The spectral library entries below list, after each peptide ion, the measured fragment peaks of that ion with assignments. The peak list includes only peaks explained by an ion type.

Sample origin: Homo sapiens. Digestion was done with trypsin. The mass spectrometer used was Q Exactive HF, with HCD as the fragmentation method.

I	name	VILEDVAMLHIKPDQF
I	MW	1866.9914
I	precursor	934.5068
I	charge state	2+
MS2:
m/z 120.081 intensiteit 31 "Imm-F" | m/z 185.165 intensiteit 87 "a2" | m/z 199.180 intensiteit 15 "int IL-CO" | m/z 213.086 intensiteit 15 "int PD" | m/z 213.160 intensiteit 100 "b2" | m/z 215.139 intensiteit 22 "int LE-CO"
m/z 227.174 intensiteit 16 "int IL" | m/z 243.134 intensiteit 32 "int LE" | m/z 251.149 intensiteit 24 "int LH" | m/z 276.134 intensiteit 21 "y2-H2O" | m/z 277.117 intensiteit 24 "y2-NH3" | m/z 294.145 intensiteit 16 "y2"
m/z 326.243 intensiteit 21 "b3" | m/z 341.144 intensiteit 29 "int PDQ" | m/z 358.160 intensiteit 48 "int LED" | m/z 379.244 intensiteit 20 "int HIK" | m/z 453.227 intensiteit 16 "int AMLH" | m/z 506.225 intensiteit 53 "y4"
m/z 570.310 intensiteit 20 "b5" | m/z 634.320 intensiteit 56 "y5" | m/z 740.416 intensiteit 12 "b7" | m/z 747.400 intensiteit 21 "y6" | m/z 828.428 intensiteit 13 "y14 2+" | m/z 871.442 intensiteit 12 "b8"
m/z 884.462 intensiteit 47 "y7" | m/z 984.532 intensiteit 12 "b9" | m/z 997.540 intensiteit 12 "y8" | m/z 1121.586 intensiteit 18 "b10" | m/z 1128.574 intensiteit 20 "y9" | m/z 1199.633 intensiteit 32 "y10"
m/z 1542.764 intensiteit 12 "y13" | m/z 1655.840 intensiteit 13 "y14"
Certainty: 99%

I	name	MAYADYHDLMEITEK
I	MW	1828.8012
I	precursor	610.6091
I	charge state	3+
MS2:
m/z 129.102 intensiteit 62 "y1-H2O" | m/z 130.069 intensiteit 48 "y2-NH3 2+" | m/z 130.086 intensiteit 36 "y1-NH3" | m/z 136.076 intensiteit 100 "Imm-Y" | m/z 147.113 intensiteit 56 "y1" | m/z 175.090 intensiteit 100 "a2"
m/z 203.085 intensiteit 46 "b2" | m/z 258.145 intensiteit 31 "y2-H2O" | m/z 276.157 intensiteit 19 "y2" | m/z 377.204 intensiteit 46 "y3" | m/z 558.275 intensiteit 38 "y9 2+" | m/z 639.808 intensiteit 23 "y10 2+"
m/z 732.837 intensiteit 26 "y12 2+" | m/z 814.368 intensiteit 25 "y13 2+" | m/z 849.885 intensiteit 19 "y14 2+" | m/z 850.388 intensiteit 22 "y14 2+ 13C" | m/z 863.455 intensiteit 18 "y7" | m/z 978.471 intensiteit 36 "y8"
m/z 1115.539 intensiteit 22 "y9"
Certainty: 99%

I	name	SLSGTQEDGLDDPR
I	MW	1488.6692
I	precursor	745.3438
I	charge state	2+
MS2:
m/z 171.112 intensiteit 2 "int GL" | m/z 173.129 intensiteit 21 "a2" | m/z 175.119 intensiteit 9 "y1" | m/z 201.123 intensiteit 10 "b2" | m/z 228.098 intensiteit 2 "int SGT-H2O" | m/z 230.113 intensiteit 3 "int TQ"
m/z 246.108 intensiteit 2 "int SGT" | m/z 258.109 intensiteit 2 "int QE" | m/z 272.172 intensiteit 100 "y2" | m/z 286.140 intensiteit 2 "int DGL" | m/z 387.199 intensiteit 2 "y3" | m/z 428.216 intensiteit 2 "b5-H2O"
m/z 502.221 intensiteit 3 "y4" | m/z 672.329 intensiteit 7 "y6" | m/z 787.356 intensiteit 6 "y7" | m/z 916.400 intensiteit 7 "y8" | m/z 1202.523 intensiteit 3 "y11" | m/z 1289.557 intensiteit 3 "y12"
Certainty: 99%

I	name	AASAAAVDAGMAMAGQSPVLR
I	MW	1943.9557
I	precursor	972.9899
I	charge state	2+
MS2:
m/z 143.082 intensiteit 14 "b2" | m/z 175.119 intensiteit 37 "y1" | m/z 212.103 intensiteit 24 "b3-H2O" | m/z 214.119 intensiteit 13 "int AAA" | m/z 230.114 intensiteit 33 "b3" | m/z 283.140 intensiteit 57 "b4-H2O"
m/z 288.202 intensiteit 13 "y2" | m/z 301.151 intensiteit 38 "b4" | m/z 313.188 intensiteit 11 "int AAAV" | m/z 354.177 intensiteit 59 "b5-H2O" | m/z 372.187 intensiteit 52 "b5" | m/z 425.214 intensiteit 43 "b6-H2O"
m/z 443.224 intensiteit 51 "b6" | m/z 484.324 intensiteit 39 "y4" | m/z 524.285 intensiteit 15 "b7-H2O" | m/z 571.357 intensiteit 41 "y5" | m/z 657.323 intensiteit 12 "b8" | m/z 699.413 intensiteit 12 "y6"
m/z 756.437 intensiteit 60 "y7" | m/z 827.481 intensiteit 49 "y8" | m/z 958.515 intensiteit 54 "y9" | m/z 1029.552 intensiteit 68 "y10" | m/z 1160.594 intensiteit 26 "y11" | m/z 1217.615 intensiteit 81 "y12"
m/z 1288.652 intensiteit 50 "y13" | m/z 1403.679 intensiteit 100 "y14" | m/z 1502.749 intensiteit 37 "y15" | m/z 1573.785 intensiteit 23 "y16"
Certainty: 99%

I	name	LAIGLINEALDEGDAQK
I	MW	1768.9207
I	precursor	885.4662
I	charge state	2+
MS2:
m/z 129.102 intensiteit 11 "y1-H2O" | m/z 147.113 intensiteit 14 "y1" | m/z 157.134 intensiteit 20 "a2" | m/z 171.112 intensiteit 12 "int IG" | m/z 185.128 intensiteit 40 "b2" | m/z 199.180 intensiteit 7 "int LI-CO"
m/z 227.174 intensiteit 7 "int LI" | m/z 228.134 intensiteit 10 "int IN" | m/z 229.117 intensiteit 7 "int LD" | m/z 242.149 intensiteit 27 "int AIG" | m/z 244.093 intensiteit 13 "int NE" | m/z 258.142 intensiteit 9 "y2-NH3"
m/z 275.170 intensiteit 9 "y2" | m/z 284.197 intensiteit 49 "int IGL" | m/z 298.211 intensiteit 8 "b3" | m/z 315.130 intensiteit 10 "int NEA" | m/z 327.239 intensiteit 28 "a4" | m/z 346.209 intensiteit 24 "y3"
m/z 355.234 intensiteit 100 "b4" | m/z 397.283 intensiteit 9 "int IGLI" | m/z 440.323 intensiteit 36 "a5" | m/z 468.319 intensiteit 50 "b5" | m/z 518.258 intensiteit 33 "y5" | m/z 629.286 intensiteit 8 "y6-H2O"
m/z 647.298 intensiteit 37 "y6" | m/z 762.324 intensiteit 41 "y7" | m/z 875.409 intensiteit 36 "y8" | m/z 946.447 intensiteit 44 "y9" | m/z 1075.489 intensiteit 24 "y10" | m/z 1172.510 intensiteit 12 "y11-NH3"
m/z 1189.536 intensiteit 66 "y11" | m/z 1302.619 intensiteit 42 "y12" | m/z 1415.686 intensiteit 7 "y13" | m/z 1472.713 intensiteit 24 "y14"
Certainty: 99%